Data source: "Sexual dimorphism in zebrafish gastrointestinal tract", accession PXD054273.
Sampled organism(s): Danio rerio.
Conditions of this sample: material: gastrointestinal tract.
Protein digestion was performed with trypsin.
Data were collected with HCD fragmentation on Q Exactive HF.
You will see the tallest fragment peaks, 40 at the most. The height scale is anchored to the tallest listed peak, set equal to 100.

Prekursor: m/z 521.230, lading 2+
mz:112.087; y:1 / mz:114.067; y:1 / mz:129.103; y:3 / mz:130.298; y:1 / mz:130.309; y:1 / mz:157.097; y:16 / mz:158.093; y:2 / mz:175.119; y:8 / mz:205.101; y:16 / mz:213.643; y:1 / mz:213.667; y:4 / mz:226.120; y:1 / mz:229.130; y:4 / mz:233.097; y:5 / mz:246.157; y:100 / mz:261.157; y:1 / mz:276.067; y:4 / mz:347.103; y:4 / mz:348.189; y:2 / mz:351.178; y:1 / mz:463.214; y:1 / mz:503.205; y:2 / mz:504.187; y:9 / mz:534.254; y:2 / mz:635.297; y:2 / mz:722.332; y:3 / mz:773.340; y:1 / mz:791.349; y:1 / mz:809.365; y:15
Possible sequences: {"TMSSTADSNK": "99%"}
Modifications: none; Calculated monoisotopic mass: 1040.4444 Da; Share of listed intensity explained: 24%; Backbone bonds with an ion: 7 of 9; Precursor neutral mass: 1040.445 Da; Order not shown by the fragments: T1-M2, N9-K10
Assigned peaks: y2 +NK 261.16, y3 +S 348.19, y4 +D 463.21, y5 +A 534.25, y6 +T 635.30, y7 +S 722.33, y8 +S 809.37, b2 +TM 233.10, y1-H2O 129.10, y8-H2O 791.35, a2 205.10